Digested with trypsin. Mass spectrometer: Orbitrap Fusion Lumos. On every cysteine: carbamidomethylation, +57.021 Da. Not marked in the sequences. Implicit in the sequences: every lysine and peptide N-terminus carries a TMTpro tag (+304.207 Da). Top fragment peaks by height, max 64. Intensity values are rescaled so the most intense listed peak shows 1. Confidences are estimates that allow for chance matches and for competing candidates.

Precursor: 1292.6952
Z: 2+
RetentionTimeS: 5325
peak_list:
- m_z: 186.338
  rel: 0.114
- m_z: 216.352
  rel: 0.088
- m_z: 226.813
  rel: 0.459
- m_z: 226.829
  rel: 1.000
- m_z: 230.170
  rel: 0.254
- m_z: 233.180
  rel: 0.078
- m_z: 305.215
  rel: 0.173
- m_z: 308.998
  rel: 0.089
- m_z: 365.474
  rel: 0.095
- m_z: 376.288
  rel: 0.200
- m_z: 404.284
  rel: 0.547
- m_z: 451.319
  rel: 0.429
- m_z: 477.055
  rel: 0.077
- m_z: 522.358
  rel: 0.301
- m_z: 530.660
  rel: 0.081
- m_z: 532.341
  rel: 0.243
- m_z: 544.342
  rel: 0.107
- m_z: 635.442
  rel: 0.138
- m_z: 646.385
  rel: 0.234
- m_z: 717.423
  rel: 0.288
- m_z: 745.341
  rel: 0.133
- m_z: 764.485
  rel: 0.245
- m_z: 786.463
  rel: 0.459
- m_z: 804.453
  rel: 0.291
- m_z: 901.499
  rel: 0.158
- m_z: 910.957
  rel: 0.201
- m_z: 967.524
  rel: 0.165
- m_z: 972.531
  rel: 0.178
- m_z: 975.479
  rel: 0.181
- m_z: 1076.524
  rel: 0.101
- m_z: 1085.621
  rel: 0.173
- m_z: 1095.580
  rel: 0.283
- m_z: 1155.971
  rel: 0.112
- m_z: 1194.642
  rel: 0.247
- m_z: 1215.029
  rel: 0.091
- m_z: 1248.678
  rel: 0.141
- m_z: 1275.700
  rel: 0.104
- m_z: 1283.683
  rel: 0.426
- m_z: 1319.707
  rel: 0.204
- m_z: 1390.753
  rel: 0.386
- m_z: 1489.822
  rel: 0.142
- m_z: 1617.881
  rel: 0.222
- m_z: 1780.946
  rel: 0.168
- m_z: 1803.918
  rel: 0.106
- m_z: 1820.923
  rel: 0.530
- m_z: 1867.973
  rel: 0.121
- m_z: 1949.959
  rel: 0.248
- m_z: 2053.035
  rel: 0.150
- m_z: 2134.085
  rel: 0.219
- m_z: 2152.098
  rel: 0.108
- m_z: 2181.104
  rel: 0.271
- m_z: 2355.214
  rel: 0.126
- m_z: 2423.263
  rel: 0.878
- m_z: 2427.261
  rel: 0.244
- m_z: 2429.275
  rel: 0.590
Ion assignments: 305.215 = tag ion | 376.288 = a1 | 404.284 = b1 | 451.319 = y1 | 522.358 = y2 | 532.341 = b2 | 635.442 = y3 | 646.385 = b3 | 717.423 = b4 | 764.485 = y4 | 804.453 = b5 | 901.499 = y5 | 967.524 = b6 | 972.531 = y6 | 1085.621 = y7 | 1095.580 = b7 | 1194.642 = b8 | 1248.678 = y8 | 1283.683 = precursor-H2O²⁺ | 1319.707 = y9 | 1390.753 = y10 | 1489.822 = y11 | 1617.881 = y12 | 1780.946 = y13 | 1820.923 = b14 | 1867.973 = y14 | 1949.959 = b15 | 2134.085 = b17 | 2181.104 = y17
Putative peptide: VQNASYQVAAYLADEIAK, carrying a sodium ion in place of a proton (+21.982 Da) at an undetermined site
Posterior probability: 90%
Observed mass: 2583.376 Da